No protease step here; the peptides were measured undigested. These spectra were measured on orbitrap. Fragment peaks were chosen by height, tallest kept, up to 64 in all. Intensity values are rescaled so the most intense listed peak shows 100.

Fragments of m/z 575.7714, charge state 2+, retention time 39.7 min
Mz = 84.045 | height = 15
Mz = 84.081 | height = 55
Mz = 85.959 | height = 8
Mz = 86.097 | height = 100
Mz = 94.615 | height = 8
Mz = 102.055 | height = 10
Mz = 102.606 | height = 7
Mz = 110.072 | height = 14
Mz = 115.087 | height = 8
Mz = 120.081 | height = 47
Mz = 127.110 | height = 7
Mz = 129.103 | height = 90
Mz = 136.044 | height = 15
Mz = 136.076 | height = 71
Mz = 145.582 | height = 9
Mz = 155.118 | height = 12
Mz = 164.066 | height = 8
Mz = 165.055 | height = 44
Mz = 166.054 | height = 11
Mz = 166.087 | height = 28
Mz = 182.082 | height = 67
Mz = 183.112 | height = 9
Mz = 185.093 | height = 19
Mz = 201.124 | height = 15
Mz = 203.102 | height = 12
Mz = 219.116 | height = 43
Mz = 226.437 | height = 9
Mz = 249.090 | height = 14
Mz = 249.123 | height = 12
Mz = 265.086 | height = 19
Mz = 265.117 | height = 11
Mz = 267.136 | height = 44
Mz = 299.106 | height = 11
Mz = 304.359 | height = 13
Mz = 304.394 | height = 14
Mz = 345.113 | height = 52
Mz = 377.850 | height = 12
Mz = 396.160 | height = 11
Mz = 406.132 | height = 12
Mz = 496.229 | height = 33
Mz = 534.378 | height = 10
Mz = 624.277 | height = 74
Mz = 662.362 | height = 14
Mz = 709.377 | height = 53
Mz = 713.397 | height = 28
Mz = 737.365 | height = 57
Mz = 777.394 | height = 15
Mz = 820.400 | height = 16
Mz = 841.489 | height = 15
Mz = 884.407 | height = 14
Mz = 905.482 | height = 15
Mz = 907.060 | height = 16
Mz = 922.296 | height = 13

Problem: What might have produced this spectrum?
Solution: RHSDQIM[+15.9949]TF (99%)

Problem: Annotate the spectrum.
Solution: 84.05: imm. Q-17 | 86.10: imm. L/I | 110.07: imm. H | 120.08: imm. F | 166.09: y1 | 249.12: y2-18 | 267.14: y2 | 396.16: y3-18 | 496.23: b4 | 624.28: b5 | 709.38: a6 | 737.37: b6 | 884.41: b7

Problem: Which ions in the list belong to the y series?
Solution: y1 and y2.

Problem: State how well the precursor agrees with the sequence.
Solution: We calculate m/z 575.7691, so the error is +4.0 ppm.

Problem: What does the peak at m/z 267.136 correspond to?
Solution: The identity of the m/z 267.136 peak is y2: the last 2 residues (TF), charge 1+.